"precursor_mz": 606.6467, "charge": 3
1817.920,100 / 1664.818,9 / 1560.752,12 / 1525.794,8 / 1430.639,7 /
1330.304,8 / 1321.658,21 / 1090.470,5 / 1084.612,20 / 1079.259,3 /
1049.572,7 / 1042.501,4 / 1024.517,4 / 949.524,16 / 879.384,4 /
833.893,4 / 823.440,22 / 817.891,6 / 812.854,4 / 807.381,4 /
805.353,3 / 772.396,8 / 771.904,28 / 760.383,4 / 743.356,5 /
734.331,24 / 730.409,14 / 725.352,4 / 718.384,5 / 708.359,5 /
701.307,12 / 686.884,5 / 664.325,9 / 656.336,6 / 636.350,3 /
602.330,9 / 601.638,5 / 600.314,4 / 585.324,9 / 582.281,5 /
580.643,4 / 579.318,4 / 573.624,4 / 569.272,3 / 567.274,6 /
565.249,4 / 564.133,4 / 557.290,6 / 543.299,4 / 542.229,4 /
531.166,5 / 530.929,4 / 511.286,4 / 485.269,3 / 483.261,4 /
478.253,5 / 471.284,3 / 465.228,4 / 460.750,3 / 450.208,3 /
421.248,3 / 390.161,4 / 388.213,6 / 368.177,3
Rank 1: M(ox)KLTEDPEKQTLPGSK [probable, 90%]
Chemical formula: C77H132N20O28S
Calculated mass: 1816.9241 Da
Precursor error: -3.2 ppm
Explained intensity: 42%
Cleavages seen: 5 of 15
Protein's organism: Homo sapiens
Order not shown by the fragments: M1-K2, L3-E5, P7-K9, Q10-L12, P13-K16
Fragment annotation:
388.213 y4
421.248 y8-NH3++
485.269 y9-H2O++
585.324 y6-NH3
600.314 y11++
656.336 y12-NH3++
730.409 y7
734.331 b6
771.904 y14++
1084.612 y10
1525.794 y14-NH3
1817.920 parent

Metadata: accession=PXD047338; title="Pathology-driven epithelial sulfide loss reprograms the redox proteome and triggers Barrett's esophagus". Species sampled: Homo sapiens. Conditions of this sample: material: esophageal biopsy. The sample was digested using trypsin. Tandem mass spectra were obtained on timsTOF Pro 2.